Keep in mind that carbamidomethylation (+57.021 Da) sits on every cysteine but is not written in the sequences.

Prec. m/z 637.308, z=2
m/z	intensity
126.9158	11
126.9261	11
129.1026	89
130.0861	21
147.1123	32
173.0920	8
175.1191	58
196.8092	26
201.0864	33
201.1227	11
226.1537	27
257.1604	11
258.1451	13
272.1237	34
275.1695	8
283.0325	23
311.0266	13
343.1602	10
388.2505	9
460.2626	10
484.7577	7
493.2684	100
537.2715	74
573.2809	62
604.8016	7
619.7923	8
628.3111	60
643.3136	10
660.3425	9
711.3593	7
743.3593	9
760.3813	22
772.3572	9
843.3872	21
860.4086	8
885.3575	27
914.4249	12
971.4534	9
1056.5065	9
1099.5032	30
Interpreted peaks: 173.09 (a2+), 175.12 (y1+), 201.09 (b2+), 272.12 (b3+), 343.16 (b4+), 460.26 (y3+), 537.27 (y10++), 628.31 (p-H2O++), 643.31 (y5-NH3+), 660.34 (y5+), 772.36 (y6-NH3+), 843.39 (y7-NH3+), 914.42 (y8-NH3+), 1056.51 (y10-NH3+), 1099.50 (b11+)
ID: AEAAAAEAERER
P(correct): 99%
Mods: none
Bond coverage: 6 of 11
Protein's organism: Stylophora pistillata
Precursor neutral mass: 1272.601 Da

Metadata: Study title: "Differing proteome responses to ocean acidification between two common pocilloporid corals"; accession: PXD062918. Derived from Stylophora pistillata. Digestion: trypsin. Peptide fragmentation: HCD.